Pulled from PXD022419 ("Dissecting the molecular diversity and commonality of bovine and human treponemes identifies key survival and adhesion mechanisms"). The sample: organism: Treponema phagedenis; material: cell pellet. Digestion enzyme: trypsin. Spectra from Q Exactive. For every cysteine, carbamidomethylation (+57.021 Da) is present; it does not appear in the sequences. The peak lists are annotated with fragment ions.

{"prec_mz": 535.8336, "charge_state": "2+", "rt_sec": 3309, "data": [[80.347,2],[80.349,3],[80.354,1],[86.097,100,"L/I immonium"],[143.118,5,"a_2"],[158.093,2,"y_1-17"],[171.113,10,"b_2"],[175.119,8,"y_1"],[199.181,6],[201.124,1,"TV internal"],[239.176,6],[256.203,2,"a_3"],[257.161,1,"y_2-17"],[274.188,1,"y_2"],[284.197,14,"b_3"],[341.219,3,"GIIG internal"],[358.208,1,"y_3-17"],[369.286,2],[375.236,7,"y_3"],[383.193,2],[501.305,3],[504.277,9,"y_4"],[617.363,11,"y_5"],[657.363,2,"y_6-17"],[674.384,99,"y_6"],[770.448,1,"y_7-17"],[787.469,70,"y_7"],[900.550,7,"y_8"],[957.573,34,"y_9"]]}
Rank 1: IGIIGLETVR (almost certain)
Mods: none | Theoretical neutral mass: 1069.6495 Da | Intensity explained: 94% | Bond coverage: 9 of 9 | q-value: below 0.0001